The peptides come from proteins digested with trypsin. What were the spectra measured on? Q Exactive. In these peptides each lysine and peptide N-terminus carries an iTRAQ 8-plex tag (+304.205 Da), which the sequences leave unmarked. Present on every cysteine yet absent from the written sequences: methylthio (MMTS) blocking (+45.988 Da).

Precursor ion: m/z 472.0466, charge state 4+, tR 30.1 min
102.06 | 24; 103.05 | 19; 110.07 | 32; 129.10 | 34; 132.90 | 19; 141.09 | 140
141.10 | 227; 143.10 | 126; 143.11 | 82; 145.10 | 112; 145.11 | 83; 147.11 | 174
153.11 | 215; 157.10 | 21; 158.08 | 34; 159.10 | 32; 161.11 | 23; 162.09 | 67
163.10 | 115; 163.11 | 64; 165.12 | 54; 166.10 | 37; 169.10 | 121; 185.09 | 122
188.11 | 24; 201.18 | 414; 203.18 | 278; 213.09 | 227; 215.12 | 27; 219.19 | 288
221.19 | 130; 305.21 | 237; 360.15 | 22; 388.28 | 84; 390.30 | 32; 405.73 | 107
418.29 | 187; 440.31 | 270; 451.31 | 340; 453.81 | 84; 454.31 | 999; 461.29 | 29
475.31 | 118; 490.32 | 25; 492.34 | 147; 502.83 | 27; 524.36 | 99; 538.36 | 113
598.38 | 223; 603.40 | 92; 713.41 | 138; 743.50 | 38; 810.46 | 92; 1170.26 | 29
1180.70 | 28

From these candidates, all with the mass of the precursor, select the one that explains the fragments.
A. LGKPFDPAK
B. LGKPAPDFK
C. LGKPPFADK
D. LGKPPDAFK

Answer: B

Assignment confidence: confident
Peaks accounted for: 451.31 y1, 598.38 y2, 713.41 y3, 810.46 y4, 405.73 y4²⁺, 418.29 b1, 475.31 b2, 454.31 b3²⁺, 502.83 b4²⁺, 538.36 b5²⁺, 390.30 a1, 360.15 int PDF, 305.21 tag ion